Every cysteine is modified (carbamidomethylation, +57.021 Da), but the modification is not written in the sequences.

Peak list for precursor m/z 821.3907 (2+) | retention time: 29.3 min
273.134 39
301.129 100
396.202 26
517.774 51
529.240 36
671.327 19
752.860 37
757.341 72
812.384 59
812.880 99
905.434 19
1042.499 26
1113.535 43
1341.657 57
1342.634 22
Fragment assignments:
396.202	y7++
905.434	y8+ +N
1042.499	y9+ +H
1113.535	y10+ +A
1341.657	y12+ +LD
671.327	y12++
752.860	y13++ +Y
301.129	b2+ +HY
529.240	b4+ +LD
273.134	a2+
812.384	prec-H2O++
812.880	prec-NH3++
First choice: HYLDAHNNSTRGEK (prob. 90%)
Mods: none
Chemical formula: C68H104N24O24
Precursor mass error: +0.8 ppm
Share of listed intensity explained: 79%
Species: Pseudomonas putida
Residues whose order the peaks leave open: L3-D4, N8-K14

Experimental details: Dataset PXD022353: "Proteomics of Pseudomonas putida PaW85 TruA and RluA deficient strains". Species of origin: Pseudomonas putida KT2440. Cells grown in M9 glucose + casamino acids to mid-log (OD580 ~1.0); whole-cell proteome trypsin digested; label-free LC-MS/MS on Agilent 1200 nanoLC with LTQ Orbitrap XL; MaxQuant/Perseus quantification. Conditions of this sample: strain: PaW85 (KT2440 isogenic); material: whole cells; genotype: truA deletion; medium: M9 glucose + casamino acids; time: mid-log phase. Proteolysis was carried out with trypsin. The mass spectrometer was LTQ Orbitrap XL.